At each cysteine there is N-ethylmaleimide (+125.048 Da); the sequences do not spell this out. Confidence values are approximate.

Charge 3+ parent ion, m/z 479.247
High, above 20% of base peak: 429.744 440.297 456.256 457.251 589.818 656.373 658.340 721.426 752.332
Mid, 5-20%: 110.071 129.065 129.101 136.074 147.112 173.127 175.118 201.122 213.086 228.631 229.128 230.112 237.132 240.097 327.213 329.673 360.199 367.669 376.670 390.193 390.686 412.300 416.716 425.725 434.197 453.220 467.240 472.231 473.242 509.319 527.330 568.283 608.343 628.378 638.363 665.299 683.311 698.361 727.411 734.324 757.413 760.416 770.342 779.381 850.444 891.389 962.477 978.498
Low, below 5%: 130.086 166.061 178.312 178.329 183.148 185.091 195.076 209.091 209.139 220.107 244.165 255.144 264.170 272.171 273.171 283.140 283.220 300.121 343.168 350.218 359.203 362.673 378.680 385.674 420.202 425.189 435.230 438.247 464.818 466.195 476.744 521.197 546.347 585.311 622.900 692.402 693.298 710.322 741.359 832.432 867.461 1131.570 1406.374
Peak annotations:
175.118  y1 +R
360.199  y3 +GQ
457.251  y4 +P
229.128  y4^2
568.283  y5 +Q(-nh3)
683.311  y6 +D
390.686  y7^2 +P
327.213  b3 +RLG
440.297  b4 +L
527.330  b5 +S
264.170  b5^2
656.373  b6 +E
343.168  y3-17
665.299  y6-18
891.389  y8-18
509.319  b5-18
638.363  b6-18
850.444  b8-18
425.725  b8-18^2
412.300  a4
628.378  a6
473.242  precursor-18^3
283.140  internal PGQ
First choice: RLGLSEPDQ(-nh3)PGQR [weak]; EQGRPDSPLPSPR [very weak]
Different peptides fit this precursor.

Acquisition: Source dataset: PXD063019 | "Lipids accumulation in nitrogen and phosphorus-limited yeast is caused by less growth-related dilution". The study covers Yarrowia lipolytica and Rhodotorula toruloides. Sample conditions: strain: IFO0880; material: cells; method: label-free data-dependent acquisition, Orbitrap Fusion Lumos. The sample was digested using trypsin. The fragments were produced by HCD.